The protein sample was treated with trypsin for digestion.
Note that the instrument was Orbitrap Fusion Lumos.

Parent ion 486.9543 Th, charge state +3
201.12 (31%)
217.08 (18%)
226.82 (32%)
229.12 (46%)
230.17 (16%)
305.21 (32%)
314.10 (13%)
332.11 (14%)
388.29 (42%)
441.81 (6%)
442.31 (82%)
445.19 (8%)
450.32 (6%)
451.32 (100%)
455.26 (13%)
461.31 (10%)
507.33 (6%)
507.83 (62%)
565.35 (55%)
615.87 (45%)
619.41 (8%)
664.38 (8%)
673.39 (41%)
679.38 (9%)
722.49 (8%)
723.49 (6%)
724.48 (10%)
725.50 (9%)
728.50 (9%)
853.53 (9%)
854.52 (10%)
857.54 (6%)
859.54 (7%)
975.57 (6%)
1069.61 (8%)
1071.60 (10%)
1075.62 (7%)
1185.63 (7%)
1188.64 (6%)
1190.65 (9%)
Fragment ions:
* 451.32 = y1
* 442.31 = y2(2+)
* 507.83 = y3(2+)
* 565.35 = y4(2+)
* 615.87 = y5(2+)
* 673.39 = y6(2+)
* 229.12 = b2
* 445.19 = b4
* 664.38 = y6-H2O(2+)
* 201.12 = a2
* 217.08 = internal DT
* 314.10 = internal DTD-H2O
* 332.11 = internal DTD
* 679.38 = internal DMK[+304.2071]
* 305.21 = whole tag
Proposed sequence: LDTDMK[+304.2071]K[+304.2071]
Chance of being right: 99%
Modifications: a TMTpro tag on K6 and a TMTpro tag on K7
Elemental formula: C51[13C]14H113N11[15N]4O19S
Calculated mass: 1457.8409 Da
Bond coverage: 6 of 6
Source protein: Peptidyl-prolyl cis-trans isomerase (fkpA, Q6MK44)
Position in protein: 26-32
Species: Bdellovibrio bacteriovorus
Observed mass: 1457.841 Da
Residues whose order the peaks leave open: none